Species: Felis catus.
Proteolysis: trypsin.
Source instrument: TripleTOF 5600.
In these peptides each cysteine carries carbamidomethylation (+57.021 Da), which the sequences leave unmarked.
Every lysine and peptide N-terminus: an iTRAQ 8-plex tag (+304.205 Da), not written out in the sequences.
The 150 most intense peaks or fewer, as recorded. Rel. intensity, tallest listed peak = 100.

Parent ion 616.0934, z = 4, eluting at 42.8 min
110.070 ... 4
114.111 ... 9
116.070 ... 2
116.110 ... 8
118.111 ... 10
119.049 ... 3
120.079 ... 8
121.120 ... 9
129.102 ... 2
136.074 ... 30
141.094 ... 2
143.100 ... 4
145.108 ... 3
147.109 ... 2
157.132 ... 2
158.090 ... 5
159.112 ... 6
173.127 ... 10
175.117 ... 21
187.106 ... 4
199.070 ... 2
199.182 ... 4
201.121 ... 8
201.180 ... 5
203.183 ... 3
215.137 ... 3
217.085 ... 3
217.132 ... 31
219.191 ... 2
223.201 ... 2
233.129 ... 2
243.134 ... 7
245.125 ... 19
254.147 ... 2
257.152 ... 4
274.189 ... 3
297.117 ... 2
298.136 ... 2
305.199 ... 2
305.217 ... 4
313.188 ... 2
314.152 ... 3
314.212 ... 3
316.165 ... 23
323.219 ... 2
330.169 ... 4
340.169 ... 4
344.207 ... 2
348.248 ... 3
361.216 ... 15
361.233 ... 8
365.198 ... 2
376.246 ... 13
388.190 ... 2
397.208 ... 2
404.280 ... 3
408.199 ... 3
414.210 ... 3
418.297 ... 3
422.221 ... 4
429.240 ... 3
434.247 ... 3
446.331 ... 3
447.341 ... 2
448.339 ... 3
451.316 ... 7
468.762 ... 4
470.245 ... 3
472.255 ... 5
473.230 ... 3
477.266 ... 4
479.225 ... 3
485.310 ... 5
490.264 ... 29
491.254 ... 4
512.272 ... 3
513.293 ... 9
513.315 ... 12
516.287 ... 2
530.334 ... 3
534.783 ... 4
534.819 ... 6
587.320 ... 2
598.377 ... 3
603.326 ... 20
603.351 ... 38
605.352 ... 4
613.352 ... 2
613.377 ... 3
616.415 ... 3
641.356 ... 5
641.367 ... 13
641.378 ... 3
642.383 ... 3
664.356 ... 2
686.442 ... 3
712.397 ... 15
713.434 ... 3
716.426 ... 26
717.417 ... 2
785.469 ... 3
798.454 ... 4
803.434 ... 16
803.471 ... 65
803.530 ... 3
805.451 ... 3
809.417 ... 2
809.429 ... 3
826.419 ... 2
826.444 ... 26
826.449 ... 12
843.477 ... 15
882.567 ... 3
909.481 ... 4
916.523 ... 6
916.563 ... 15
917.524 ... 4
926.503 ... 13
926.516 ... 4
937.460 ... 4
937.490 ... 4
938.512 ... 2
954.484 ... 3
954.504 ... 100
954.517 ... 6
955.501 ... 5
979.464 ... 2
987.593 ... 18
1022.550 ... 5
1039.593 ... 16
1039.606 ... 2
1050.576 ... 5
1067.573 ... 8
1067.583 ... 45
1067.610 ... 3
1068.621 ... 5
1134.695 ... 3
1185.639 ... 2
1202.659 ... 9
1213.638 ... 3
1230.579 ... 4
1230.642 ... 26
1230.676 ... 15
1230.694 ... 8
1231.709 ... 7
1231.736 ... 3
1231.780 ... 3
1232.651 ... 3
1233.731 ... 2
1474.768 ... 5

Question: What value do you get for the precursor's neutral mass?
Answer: M = (m/z − 1.00728) × 4 = 2460.344 Da.

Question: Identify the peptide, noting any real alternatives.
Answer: AHQANQLYPFAISLIESVR, probability 99%

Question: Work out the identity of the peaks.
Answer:
175.117  y1
274.189  y2
361.216  y3
490.264  y4
603.351  y5
716.426  y6
803.471  y7
916.563  y8
987.593  y9
376.246  b1
513.315  b2
641.367  b3
712.397  b4
826.449  b5
954.504  b6
1067.583  b7
1230.642  b8
664.356  b9++
1474.768  b10
158.090  y1-NH3
472.255  y4-H2O
473.230  y4-NH3
809.429  b5-NH3
937.490  b6-NH3
1050.576  b7-NH3
1213.638  b8-NH3
348.248  a1
485.310  a2
613.377  a3
798.454  a5
926.516  a6
1039.593  a7
1202.659  a8
159.112  internal SV-CO
173.127  internal IS-CO
187.106  internal SV
201.121  internal IS
215.137  internal IE-CO
243.134  internal IE
316.165  internal PFA
479.225  internal YPFA
110.070  imm H
136.074  imm Y
114.111  tag reporter
116.110  tag reporter
118.111  tag reporter
121.120  tag reporter
955.501  b6 13C

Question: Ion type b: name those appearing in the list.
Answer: b1, b2, b3, b4, b5, b6, b7, b8, b9 and b10.

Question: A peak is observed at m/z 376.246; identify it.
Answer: Ion b1 is the peak at m/z 376.246: the first residue (A), charge 1+.

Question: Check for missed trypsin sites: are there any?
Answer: No, none.

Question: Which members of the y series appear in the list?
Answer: y1, y2, y3, y4, y5, y6, y7, y8 and y9.